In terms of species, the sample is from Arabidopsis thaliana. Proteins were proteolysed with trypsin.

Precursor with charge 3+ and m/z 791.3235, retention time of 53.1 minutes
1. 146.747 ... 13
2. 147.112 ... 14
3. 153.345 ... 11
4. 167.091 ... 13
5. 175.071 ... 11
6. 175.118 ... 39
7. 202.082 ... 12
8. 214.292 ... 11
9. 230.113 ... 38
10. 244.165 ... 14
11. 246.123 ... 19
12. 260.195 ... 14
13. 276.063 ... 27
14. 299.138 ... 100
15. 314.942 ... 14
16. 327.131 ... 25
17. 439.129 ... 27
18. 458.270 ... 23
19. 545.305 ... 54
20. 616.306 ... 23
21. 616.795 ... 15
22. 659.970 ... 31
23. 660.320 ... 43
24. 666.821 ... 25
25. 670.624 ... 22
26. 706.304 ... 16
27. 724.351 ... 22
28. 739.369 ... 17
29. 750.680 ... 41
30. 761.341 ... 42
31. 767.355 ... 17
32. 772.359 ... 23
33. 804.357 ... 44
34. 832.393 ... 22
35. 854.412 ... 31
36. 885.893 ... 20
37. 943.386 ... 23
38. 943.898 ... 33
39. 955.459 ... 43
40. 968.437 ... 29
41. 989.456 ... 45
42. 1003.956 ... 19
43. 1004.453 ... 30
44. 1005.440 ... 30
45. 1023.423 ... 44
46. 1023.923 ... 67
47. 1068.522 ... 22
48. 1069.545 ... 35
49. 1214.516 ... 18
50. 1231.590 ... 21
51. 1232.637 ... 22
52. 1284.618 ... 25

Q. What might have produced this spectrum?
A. YYC[Carbamidomethyl]DYC[Carbamidomethyl]DTYLTH[Carbamidomethyl]DSPSVR, probable, 90%

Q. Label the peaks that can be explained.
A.
ion	m/z
a2	299.14
y16^2 iso1	1023.92
y5	545.31
y13^2	804.36
y16^2	1023.42
y6	660.32
y8	955.46
y1	175.12
y7	854.41
internal-C[Carbamidomethyl]D	276.06
internal-YC[Carbamidomethyl]D	439.13
y11^2	666.82
b2	327.13
y10^2	616.31
y4	458.27
y15^2	943.39
y12^2	724.35
y10	1231.59
y14^2	885.89

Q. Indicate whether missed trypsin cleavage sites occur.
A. Count: 0.